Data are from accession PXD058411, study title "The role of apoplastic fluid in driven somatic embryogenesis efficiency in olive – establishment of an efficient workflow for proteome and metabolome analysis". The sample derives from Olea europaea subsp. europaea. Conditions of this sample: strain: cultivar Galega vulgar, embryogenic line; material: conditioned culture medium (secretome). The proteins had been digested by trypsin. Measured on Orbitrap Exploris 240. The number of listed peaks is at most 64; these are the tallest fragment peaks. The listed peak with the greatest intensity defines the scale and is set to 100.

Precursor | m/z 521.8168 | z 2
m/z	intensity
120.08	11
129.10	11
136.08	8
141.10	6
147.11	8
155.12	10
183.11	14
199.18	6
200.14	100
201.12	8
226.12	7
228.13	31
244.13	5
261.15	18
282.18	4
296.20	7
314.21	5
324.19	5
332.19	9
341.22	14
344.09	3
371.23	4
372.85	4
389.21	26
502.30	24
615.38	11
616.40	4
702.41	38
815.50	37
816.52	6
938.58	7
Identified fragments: 129.10 -> y1-18 | 147.11 -> y1 | 183.11 -> LS-18 internal | 200.14 -> a2 | 201.12 -> LS internal | 228.13 -> b2 | 244.13 -> y2-17 | 261.15 -> y2 | 296.20 -> LLS-18 internal | 314.21 -> LLS internal | 324.19 -> b3-17 | 332.19 -> y3 | 341.22 -> b3 | 371.23 -> SILG internal | 389.21 -> y4 | 502.30 -> y5 | 615.38 -> y6 | 702.41 -> y7 | 815.50 -> y8
Rank 1: NLLSILGANK
P(correct): 0.99
Mods: none | Precursor error: +0.8 ppm | Intensity explained: 83% | Cleavages seen: 8 of 9 | Observed mass: 1041.619 Da